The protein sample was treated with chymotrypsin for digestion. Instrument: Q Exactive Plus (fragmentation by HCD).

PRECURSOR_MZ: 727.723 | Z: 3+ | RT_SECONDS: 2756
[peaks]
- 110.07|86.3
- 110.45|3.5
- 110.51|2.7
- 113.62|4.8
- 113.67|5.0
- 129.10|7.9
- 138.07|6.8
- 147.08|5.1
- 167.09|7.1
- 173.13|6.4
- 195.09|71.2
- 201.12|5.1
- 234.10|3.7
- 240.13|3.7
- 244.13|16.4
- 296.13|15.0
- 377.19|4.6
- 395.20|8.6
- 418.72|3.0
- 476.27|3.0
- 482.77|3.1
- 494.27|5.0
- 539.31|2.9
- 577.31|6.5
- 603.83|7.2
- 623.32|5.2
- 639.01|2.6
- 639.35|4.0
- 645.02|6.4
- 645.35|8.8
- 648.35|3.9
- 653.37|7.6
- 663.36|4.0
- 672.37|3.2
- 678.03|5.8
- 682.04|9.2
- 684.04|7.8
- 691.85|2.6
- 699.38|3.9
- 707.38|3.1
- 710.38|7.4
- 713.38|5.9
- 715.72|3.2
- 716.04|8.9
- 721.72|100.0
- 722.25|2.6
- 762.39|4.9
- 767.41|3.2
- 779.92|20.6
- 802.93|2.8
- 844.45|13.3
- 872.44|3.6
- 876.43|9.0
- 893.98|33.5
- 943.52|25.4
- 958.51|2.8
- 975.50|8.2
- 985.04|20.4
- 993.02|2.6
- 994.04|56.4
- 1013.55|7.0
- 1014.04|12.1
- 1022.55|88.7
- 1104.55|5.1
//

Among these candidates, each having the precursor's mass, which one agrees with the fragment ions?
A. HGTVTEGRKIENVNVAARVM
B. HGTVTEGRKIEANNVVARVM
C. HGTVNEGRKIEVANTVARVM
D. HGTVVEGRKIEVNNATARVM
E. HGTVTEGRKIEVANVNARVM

D, which is HGTVVEGRKIEVNNATARVM. A count of matched b and y ions gives 9 for A, 9 for B, 8 for C, 26 for D and 9 for E.

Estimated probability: 0.99
Peak assignments: 476.27 y4; 577.31 y5; 648.35 y6; 762.39 y7; 876.43 y8; 975.50 y9; 1104.55 y10; 779.92 y14++; 844.45 y15++; 893.98 y16++; 943.52 y17++; 994.04 y18++; 1022.55 y19++; 682.04 y19+++; 195.09 b2; 296.13 b3; 395.20 b4; 494.27 b5; 623.32 b6; 418.72 b8++; 482.77 b9++; 539.31 b10++; 603.83 b11++; 653.37 b12++; 710.38 b13++; 767.41 b14++; 802.93 b15++; 985.04 y18-H2O++; 1013.55 y19-H2O++; 1014.04 y19-NH3++; 377.19 b4-H2O; 958.51 b18-NH3++; 167.09 a2; 721.72 precursor-H2O+++; 173.13 int. TV-CO; 201.12 int. TV; 244.13 int. ATA; 110.07 imm(H)